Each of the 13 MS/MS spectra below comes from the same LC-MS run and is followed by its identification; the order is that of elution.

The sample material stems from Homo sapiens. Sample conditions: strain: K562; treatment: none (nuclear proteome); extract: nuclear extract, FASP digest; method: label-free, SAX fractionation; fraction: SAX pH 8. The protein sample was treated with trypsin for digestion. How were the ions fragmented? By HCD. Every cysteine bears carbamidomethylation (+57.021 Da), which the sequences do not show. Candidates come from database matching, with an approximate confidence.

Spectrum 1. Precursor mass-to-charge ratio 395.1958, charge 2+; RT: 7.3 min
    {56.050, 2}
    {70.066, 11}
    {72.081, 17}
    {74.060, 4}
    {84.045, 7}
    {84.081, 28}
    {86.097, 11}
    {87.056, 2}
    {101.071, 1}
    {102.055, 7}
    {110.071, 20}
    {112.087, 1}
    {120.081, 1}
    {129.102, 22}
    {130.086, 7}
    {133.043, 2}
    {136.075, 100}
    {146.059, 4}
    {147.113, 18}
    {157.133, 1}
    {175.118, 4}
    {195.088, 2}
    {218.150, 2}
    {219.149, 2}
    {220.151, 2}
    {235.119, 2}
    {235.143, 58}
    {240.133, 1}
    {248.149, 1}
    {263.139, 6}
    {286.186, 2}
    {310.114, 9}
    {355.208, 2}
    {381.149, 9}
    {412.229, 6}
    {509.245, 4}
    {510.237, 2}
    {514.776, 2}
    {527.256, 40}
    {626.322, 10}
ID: YVN(deam)GHAK (99%)
Elemental formula: C35H52N10O11 | Bonds covered: 6 of 6 | Measured neutral mass: 788.377 Da | Residues the ladder does not order: none
Peak annotations: immonium V 72.081; immonium K-NH3 84.081; immonium H 110.071; y1-H2O 129.102; y1-NH3 130.086; immonium Y 136.075; y1 147.113; int(GH) 195.088; y2 218.150; a2 235.143; b2 263.139; int(N(deam)GH) 310.114; y3 355.208; int(N(deam)GHA) 381.149; y4 412.229; y5 527.256; y6 626.322

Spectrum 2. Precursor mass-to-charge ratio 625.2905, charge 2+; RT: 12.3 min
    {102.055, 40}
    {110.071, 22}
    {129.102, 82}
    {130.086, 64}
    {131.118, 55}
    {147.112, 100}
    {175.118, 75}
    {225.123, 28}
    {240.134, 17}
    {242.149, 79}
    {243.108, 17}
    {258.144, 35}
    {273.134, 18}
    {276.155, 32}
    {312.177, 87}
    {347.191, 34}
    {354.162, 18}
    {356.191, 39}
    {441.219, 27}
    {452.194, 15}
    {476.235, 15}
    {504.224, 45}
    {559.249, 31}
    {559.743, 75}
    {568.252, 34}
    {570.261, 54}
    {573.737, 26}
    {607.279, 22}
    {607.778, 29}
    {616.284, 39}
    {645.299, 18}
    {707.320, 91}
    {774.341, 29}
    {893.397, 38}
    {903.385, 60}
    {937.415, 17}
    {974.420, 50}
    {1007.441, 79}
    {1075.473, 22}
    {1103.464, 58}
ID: IQNWHEEHR picked at isotope +1 (90%)
Elemental formula: C54H77N19O16 | Bonds covered: 8 of 8 | Measured neutral mass: 1248.566 Da (M+1 peak) | Residues the ladder does not order: none
Peak annotations: immonium E 102.055; immonium H 110.071; y1 175.118; b2-NH3 225.123; b2 242.149; int(QN) 243.108; y2 312.177; y5(2+) 354.162; b3 356.191; y3 441.219; y7(2+) 504.224; y8-H2O(2+) 559.249; y8-NH3(2+) 559.743; y8(2+) 568.252; y4 570.261; prec-NH3(2+) 616.284; y5 707.320; y6 893.397; b7 937.415; y7 1007.441

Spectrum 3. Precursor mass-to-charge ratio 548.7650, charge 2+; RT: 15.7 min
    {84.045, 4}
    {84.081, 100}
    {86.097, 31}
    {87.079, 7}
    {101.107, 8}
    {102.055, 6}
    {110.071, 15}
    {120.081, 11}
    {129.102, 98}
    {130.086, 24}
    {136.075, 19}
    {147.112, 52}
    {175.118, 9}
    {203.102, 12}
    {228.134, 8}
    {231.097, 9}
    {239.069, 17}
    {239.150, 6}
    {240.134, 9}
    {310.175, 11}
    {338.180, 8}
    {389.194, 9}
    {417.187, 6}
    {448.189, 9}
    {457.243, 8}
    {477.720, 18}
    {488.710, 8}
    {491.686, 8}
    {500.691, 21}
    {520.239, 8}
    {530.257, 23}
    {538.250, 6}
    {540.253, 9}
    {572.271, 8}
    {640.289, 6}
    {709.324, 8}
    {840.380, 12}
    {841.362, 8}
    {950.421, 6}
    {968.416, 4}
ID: KQMHDFYK (99%)
Elemental formula: C50H73N13O13S | Bonds covered: 7 of 7 | Measured neutral mass: 1095.515 Da | Residues the ladder does not order: none
Peak annotations: immonium Q-NH3 84.045; immonium K-NH3 84.081; a1 101.107; immonium H 110.071; immonium F 120.081; y1-H2O 129.102; y1-NH3 130.086; immonium Y 136.075; y1 147.112; b2-H2O 239.150; b2-NH3 240.134; y2 310.175; y3 457.243; prec-NH3(2+) 540.253; y4 572.271; b5 640.289; y5 709.324; y6 840.380; b7 950.421; y7 968.416

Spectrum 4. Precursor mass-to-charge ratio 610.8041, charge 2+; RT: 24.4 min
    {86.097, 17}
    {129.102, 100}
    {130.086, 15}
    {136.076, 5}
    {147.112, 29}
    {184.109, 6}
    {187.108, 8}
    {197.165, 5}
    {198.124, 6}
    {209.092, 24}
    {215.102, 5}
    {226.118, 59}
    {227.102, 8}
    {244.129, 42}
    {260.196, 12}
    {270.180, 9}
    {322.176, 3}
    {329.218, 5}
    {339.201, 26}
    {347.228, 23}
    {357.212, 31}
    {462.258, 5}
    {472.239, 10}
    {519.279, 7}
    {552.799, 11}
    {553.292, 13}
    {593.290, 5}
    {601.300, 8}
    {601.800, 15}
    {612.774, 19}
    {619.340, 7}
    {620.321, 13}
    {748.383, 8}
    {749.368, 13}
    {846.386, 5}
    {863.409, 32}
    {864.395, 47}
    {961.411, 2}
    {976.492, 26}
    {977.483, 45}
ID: DKLDETGN(deam)SLK (99%)
Elemental formula: C50H85N13O22 | Bonds covered: 10 of 10 | Measured neutral mass: 1219.594 Da | Residues the ladder does not order: none
Peak annotations: immonium L/I 86.097; y1-H2O 129.102; y1-NH3 130.086; y1 147.112; b2-H2O 226.118; b2-NH3 227.102; b2 244.129; y2 260.196; a3 329.218; b3-H2O 339.201; y3 347.228; b3 357.212; y4 462.258; b4 472.239; y5 519.279; y10(2+) 553.292; prec-H2O(2+) 601.800; y6 620.321; y7 749.368; y8-H2O 846.386; y8 864.395; b9 961.411; y9 977.483

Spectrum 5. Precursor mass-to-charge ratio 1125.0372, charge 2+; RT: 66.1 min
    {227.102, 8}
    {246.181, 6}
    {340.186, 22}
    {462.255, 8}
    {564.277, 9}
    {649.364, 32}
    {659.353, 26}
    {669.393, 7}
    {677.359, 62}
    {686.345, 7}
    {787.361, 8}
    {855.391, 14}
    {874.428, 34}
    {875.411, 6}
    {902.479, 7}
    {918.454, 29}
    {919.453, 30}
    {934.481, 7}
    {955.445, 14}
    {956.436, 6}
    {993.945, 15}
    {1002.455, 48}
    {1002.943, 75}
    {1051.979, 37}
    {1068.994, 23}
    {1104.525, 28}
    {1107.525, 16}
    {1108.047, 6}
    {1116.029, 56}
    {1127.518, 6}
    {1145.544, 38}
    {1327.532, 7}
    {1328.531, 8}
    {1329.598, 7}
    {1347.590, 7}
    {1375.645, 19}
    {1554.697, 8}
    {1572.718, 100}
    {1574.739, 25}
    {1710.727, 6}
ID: LPELSHPQSDGVDSTSHTDVK (99%)
Elemental formula: C94H149N27O37 | Bonds covered: 10 of 20 | Measured neutral mass: 2248.060 Da | Residues the ladder does not order: L1-E3, L4-S5, P7-Q8, S9-D10, G11-D13, S14-T15, S16-H17, T18-D19
Peak annotations: int(PE) 227.102; y2 246.181; b3 340.186; y4 462.255; y11-H2O(2+) 564.277; a6 649.364; b6-H2O 659.353; b6 677.359; y6 686.345; y16(2+) 855.391; y8 874.428; b8 902.479; y18(2+) 955.445; b19-NH3(2+) 993.945; b19(2+) 1002.455; b20(2+) 1051.979; b10 1104.525; prec-H2O(2+) 1116.029; y11-H2O 1127.518; y11 1145.544; y13-H2O 1329.598; y13 1347.590; b13 1375.645; y15-H2O 1554.697; y15 1572.718

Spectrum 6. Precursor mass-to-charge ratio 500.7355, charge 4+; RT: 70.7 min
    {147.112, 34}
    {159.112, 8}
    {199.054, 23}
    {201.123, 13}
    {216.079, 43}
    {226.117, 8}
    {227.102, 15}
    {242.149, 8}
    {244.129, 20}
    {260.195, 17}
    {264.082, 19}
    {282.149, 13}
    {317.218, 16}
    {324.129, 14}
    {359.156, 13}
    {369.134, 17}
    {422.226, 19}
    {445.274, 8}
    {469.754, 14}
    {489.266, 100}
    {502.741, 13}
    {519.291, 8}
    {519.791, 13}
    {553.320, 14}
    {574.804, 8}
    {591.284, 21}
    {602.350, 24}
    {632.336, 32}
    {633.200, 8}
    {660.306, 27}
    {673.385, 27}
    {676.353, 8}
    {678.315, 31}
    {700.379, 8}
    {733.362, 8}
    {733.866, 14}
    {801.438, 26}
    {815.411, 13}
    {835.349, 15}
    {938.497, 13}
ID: CMDKDSPEVHQDLNALK (99%)
Elemental formula: C82H134N24O30S2 | Bonds covered: 10 of 16 | Measured neutral mass: 1998.913 Da | Residues the ladder does not order: C1-K4, D5-S6, P7-E8, D12-L13
Peak annotations: y1 147.112; y2 260.195; a2 264.082; int(DKD) 359.156; b6(2+) 369.134; y4 445.274; y8(2+) 469.754; y9(2+) 519.291; y10-H2O(2+) 574.804; int(PEVHQ) 591.284; y11(2+) 632.336; b5-NH3 633.200; y6 673.385; y13(2+) 733.362; y13(2+) M+1 733.866; y7 801.438; b14(2+) 835.349; y8 938.497

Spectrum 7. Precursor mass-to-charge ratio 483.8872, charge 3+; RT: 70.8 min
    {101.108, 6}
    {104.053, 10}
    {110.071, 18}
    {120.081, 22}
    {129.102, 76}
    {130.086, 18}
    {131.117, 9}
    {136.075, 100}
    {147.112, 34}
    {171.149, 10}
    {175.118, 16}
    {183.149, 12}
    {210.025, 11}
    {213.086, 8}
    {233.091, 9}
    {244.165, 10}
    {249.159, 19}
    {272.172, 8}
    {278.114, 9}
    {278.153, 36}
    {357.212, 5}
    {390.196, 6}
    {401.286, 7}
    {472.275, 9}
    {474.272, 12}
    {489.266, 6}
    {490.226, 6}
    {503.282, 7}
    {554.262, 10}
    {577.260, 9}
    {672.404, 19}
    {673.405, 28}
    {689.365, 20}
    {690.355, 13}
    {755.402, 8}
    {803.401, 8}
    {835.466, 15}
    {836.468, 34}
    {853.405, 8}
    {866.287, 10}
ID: ICAN(deam)HYISPDMK (99%)
Elemental formula: C62H96N16O20S2 | Bonds covered: 6 of 11 | Measured neutral mass: 1448.640 Da | Residues the ladder does not order: I1-H5, P9-D10
Peak annotations: immonium K 101.108; immonium M 104.053; immonium H 110.071; y1-H2O 129.102; y1-NH3 130.086; immonium Y 136.075; y1 147.112; y2 278.153; y4 490.226; y5 577.260; y6 690.355; y7 853.405

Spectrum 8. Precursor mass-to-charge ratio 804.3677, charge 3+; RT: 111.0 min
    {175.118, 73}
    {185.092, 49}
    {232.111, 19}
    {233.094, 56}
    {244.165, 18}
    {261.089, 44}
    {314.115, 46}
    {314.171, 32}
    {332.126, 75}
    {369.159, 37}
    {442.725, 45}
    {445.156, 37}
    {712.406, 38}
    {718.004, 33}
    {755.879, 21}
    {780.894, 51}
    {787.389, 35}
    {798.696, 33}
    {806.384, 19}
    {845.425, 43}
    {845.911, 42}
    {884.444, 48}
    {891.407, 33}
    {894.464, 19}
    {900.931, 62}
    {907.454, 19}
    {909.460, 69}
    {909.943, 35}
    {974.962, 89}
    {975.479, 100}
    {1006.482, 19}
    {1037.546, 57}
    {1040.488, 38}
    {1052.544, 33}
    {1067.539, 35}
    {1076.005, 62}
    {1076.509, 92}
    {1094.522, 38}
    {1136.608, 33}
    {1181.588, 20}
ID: EMAMMQEGEHTVTSHSSIIHR (99%)
Elemental formula: C98H159N31O34S3 | Bonds covered: 9 of 20 | Measured neutral mass: 2410.081 Da | Residues the ladder does not order: E1-M2, M5-Q6, G8-T11, T13-H15, S16-H20
Peak annotations: y1 175.118; a2 233.094; b2 261.089; b3-H2O 314.115; b3 332.126; b4-H2O 445.156; y6 712.406; y14(2+) 780.894; prec-NH3(3+) 798.696; y15(2+) 845.425; y16-NH3(2+) 900.931; y17(2+) 974.962; y9 1037.546; y18(2+) 1040.488; y19(2+) 1076.005; y19(2+) M+1 1076.509; y10 1136.608

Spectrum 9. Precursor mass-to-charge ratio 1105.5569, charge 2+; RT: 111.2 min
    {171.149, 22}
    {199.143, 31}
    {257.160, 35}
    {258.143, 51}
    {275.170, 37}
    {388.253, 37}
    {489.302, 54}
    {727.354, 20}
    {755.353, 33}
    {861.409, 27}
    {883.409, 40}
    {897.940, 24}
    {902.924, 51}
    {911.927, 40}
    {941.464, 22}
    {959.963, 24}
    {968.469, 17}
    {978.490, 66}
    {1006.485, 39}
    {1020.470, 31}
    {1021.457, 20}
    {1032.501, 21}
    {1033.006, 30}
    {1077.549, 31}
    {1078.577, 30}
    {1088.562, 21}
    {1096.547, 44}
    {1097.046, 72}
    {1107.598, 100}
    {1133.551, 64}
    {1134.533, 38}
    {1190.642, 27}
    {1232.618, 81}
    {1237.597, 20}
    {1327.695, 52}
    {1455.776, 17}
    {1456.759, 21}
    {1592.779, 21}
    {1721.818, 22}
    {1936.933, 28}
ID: VVMSSGGHQHLVSCLETLQK (99%)
Elemental formula: C93H156N28O30S2 | Bonds covered: 11 of 19 | Measured neutral mass: 2209.099 Da | Residues the ladder does not order: M3-H8, S13-L15
Peak annotations: a2 171.149; b2 199.143; y2-H2O 257.160; y2-NH3 258.143; y2 275.170; y3 388.253; y4 489.302; a8 727.354; b8 755.353; b16(2+) 861.409; b9 883.409; b17-H2O(2+) 902.924; b17(2+) 911.927; b18-NH3(2+) 959.963; b18(2+) 968.469; y8 978.490; y18(2+) 1006.485; b10 1020.470; b19(2+) 1032.501; b19(2+) M+1 1033.006; y9 1077.549; prec-H2O(2+) 1096.547; prec-NH3(2+) 1097.046; b11 1133.551; y10 1190.642; b12 1232.618; y11 1327.695; y12 1455.776; b15 1592.779; b16 1721.818

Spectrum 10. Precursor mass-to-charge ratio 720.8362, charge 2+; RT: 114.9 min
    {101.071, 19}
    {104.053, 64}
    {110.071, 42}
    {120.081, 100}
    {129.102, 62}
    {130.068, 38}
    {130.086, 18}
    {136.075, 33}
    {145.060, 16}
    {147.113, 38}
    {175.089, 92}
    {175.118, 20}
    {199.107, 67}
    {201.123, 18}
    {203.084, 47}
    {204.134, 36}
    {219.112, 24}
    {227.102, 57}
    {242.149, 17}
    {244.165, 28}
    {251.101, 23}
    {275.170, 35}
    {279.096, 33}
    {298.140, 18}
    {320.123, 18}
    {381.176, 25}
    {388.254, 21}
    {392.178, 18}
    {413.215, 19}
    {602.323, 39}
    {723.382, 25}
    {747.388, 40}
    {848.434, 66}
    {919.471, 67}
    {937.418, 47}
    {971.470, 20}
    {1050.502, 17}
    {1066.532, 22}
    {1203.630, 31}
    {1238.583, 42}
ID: MAN(deam)GFATTEELAGK (99%)
Elemental formula: C61H97N15O23S | Bonds covered: 9 of 13 | Measured neutral mass: 1439.658 Da | Residues the ladder does not order: M1-A2, N3-G4, T8-E10
Peak annotations: immonium M 104.053; immonium F 120.081; y1-H2O 129.102; y1-NH3 130.086; y1 147.113; a2 175.089; b2 203.084; y2 204.134; int(FA) 219.112; int(LAG) 242.149; y3 275.170; int(N(deam)GF) 320.123; y4 388.254; y7 747.388; y8 848.434; y9 919.471; y10 1066.532; y12 1238.583

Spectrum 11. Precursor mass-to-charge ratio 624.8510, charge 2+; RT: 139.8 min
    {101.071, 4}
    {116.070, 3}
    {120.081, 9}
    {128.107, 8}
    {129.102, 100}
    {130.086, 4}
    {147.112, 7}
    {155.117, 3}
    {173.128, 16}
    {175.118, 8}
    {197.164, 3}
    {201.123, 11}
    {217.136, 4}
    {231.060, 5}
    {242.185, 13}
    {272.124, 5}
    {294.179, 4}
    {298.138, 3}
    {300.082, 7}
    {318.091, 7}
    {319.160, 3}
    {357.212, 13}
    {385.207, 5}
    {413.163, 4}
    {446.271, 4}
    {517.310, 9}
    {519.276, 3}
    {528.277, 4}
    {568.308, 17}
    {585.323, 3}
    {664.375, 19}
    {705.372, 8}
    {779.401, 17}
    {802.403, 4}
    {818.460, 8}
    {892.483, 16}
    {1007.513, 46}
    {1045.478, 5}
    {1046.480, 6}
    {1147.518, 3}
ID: LKDLDFASLAR (99%)
Elemental formula: C56H93N15O17 | Bonds covered: 8 of 10 | Measured neutral mass: 1247.687 Da | Residues the ladder does not order: S8-A10
Peak annotations: immonium F 120.081; int(SL-CO) 173.128; y1 175.118; int(SL) 201.123; b2 242.185; b3 357.212; y4 446.271; y5 517.310; y10(2+) 568.308; b5 585.323; y6 664.375; y7 779.401; y8 892.483; y9 1007.513

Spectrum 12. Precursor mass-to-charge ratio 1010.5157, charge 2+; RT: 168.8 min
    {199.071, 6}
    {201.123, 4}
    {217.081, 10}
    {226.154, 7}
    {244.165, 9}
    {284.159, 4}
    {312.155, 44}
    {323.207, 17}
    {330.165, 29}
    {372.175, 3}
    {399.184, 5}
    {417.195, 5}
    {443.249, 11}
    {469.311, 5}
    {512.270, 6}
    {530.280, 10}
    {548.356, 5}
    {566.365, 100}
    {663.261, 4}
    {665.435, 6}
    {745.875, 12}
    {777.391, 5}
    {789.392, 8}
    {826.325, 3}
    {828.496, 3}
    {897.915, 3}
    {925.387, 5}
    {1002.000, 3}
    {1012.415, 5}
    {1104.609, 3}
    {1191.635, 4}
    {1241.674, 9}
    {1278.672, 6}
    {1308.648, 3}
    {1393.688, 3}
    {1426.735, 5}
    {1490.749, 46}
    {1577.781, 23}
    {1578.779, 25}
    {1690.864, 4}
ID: DTLLSPDSSFEYVPPKPK (99%)
Elemental formula: C93H142N20O30 | Bonds covered: 13 of 17 | Measured neutral mass: 2019.017 Da | Residues the ladder does not order: D1-T2, F10-E11, P15-K16, P17-K18
Peak annotations: b2-H2O 199.071; int(LS) 201.123; b2 217.081; y2-H2O 226.154; y2 244.165; b3-H2O 312.155; int(PPK) 323.207; b3 330.165; b4 443.249; y4 469.311; b5-H2O 512.270; b5 530.280; y5 566.365; int(PDSSFE) 663.261; y6 665.435; y13(2+) 745.875; y14(2+) 789.392; y7 828.496; prec-NH3(2+) 1002.000; y9 1104.609; y10 1191.635; y11 1278.672; y12 1393.688; y13 1490.749; y14 1577.781; y14 M+1 1578.779; y15 1690.864

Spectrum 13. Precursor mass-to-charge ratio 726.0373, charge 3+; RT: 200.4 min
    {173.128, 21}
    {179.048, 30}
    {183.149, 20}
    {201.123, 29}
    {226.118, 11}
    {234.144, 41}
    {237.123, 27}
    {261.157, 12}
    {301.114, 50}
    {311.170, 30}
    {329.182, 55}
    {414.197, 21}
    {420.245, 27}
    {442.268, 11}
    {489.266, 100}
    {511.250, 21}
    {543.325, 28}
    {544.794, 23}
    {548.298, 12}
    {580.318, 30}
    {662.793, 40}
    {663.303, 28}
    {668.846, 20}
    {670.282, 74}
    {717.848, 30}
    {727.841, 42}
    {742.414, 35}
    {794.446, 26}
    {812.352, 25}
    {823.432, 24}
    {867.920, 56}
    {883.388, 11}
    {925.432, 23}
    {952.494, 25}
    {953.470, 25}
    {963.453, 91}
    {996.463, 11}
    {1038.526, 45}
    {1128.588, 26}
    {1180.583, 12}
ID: ISQIPPASAMDIEFQQSVSK (90%)
Elemental formula: C95H154N24O32S | Bonds covered: 9 of 19 | Measured neutral mass: 2175.090 Da | Residues the ladder does not order: I1-S2, P5-S8, A9-M10, D11-E13, F14-Q15, S17-V18, S19-K20
Peak annotations: a2 173.128; b2 201.123; y2 234.144; b3-H2O 311.170; b3 329.182; y4 420.245; b4 442.268; y5 548.298; b8 794.446; y7 823.432; y16(2+) 867.920; y10 1180.583